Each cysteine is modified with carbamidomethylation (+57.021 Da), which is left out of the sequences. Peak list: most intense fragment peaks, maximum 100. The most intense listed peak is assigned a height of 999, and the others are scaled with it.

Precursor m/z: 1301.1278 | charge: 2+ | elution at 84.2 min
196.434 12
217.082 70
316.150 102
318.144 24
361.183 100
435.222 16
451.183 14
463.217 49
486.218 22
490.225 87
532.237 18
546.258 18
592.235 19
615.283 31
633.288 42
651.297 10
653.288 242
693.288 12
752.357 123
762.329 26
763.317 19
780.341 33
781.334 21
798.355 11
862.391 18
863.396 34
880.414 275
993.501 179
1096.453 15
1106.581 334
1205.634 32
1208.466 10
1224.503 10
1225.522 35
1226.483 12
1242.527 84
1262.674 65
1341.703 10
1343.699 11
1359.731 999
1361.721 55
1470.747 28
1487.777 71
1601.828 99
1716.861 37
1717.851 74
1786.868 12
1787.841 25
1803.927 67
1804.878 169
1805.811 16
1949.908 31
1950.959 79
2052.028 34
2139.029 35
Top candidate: SEVFSTFSDNQPGVLIQVYEGER
Confidence in the match: firm
PTMs: none; Calculated monoisotopic mass: 2600.2395 Da; Mass error: +0.6 ppm; Matched intensity: 81%; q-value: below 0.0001; Protein match: Heat shock protein 70 (SMACR_08900, A0A8S8ZGZ7); Stretches of unproven order: S1-E2, S5-T6, F7-S8, G13-V14, G21-R23
Peak annotations:
m/z 361.183: y3
m/z 490.225: y4
m/z 653.288: y5
m/z 752.357: y6
m/z 880.414: y7
m/z 993.501: y8
m/z 1106.581: y9
m/z 1262.674: y11
m/z 1359.731: y12
m/z 1487.777: y13
m/z 1601.828: y14
m/z 1716.861: y15
m/z 1950.959: y17
m/z 2139.029: y19
m/z 217.082: b2
m/z 316.150: b3
m/z 463.217: b4
m/z 651.297: b6
m/z 1242.527: b11
m/z 863.396: y7-NH3
m/z 1341.703: y12-H2O
m/z 1470.747: y13-NH3
m/z 1786.868: y16-NH3
m/z 532.237: b5-H2O
m/z 633.288: b6-H2O
m/z 1096.453: b10-H2O
m/z 435.222: a4
m/z 451.183: TFSD internal
m/z 1717.851: y15 isotope

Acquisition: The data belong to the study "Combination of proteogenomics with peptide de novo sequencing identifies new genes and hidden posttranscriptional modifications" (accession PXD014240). Species of origin: Sordaria macrospora. Proteogenomics study refining the genome annotation of the model fungus Sordaria macrospora by combining database searches, six-frame translation and de novo peptide sequencing. Wild-type mycelium was grown in different media (BMM, CM, SWG) and for different times (2 to 7 days) to cover developmental and physiological states, including detection of A-to-I RNA editing events. The sample: strain: R19027 (wild type); genotype: wild type; genome: PRJNA391581; material: mycelium; time: 7 days; medium: BMM liquid medium; method: trypsin digestion, pH 8. Proteolysis: trypsin.